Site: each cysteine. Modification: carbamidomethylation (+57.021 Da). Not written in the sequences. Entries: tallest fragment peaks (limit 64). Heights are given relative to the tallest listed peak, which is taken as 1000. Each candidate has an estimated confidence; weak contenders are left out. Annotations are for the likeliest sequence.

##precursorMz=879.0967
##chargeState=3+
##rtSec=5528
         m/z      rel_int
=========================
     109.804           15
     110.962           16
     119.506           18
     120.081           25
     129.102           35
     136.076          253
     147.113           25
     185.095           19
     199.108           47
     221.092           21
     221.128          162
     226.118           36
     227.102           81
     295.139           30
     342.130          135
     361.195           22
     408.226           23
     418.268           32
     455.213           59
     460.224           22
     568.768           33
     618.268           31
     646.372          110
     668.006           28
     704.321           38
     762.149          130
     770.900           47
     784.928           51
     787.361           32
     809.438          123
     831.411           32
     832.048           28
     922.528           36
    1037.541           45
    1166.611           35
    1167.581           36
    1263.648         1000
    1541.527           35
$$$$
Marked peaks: y1+ +K (147.113); y4+ +SLA (418.268); y6+ +VE (646.372); y7+ +Y (809.438); y8+ +L (922.528); y9+ +D (1037.541); y10+ +E (1166.611); y11+ +P (1263.648); y1-H2O+ (129.102); a2+ (221.128); PE-CO internal (199.108); YG internal (221.092); PQ internal (226.118); PE internal (227.102); PED internal (342.130); PEDL internal (455.213); PQSLYD internal (704.321); imm(F) (120.081); imm(Y) (136.076)
Top candidate: TFPQSLYDTYGVPEDLYVESLAK (0.90)
Modifications: none; Chemical formula: C122H179N25O40; Theoretical neutral mass: 2634.2741 Da; Precursor error: -2.2 ppm; Explained intensity: 78%; Bond coverage: 8 of 22; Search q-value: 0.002; Organism: Drosophila melanogaster; Residues whose order the peaks leave open: T1-V12, V18-E19, S20-A22

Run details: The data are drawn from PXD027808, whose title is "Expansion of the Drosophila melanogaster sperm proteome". Species sampled: Drosophila melanogaster. Proteomic analysis of sperm isolated from seminal vesicles of Drosophila melanogaster males to expand the sperm proteome. Sperm came from 7-day-old virgin and mated males, about 300 males pooled per replicate, with two biological replicates per condition planned. Experimental condition: strain: w1118; material: sperm from seminal vesicles; time: 7 days old; medium: cornmeal medium. Proteins were proteolysed with trypsin. Note that the instrument was Q Exactive.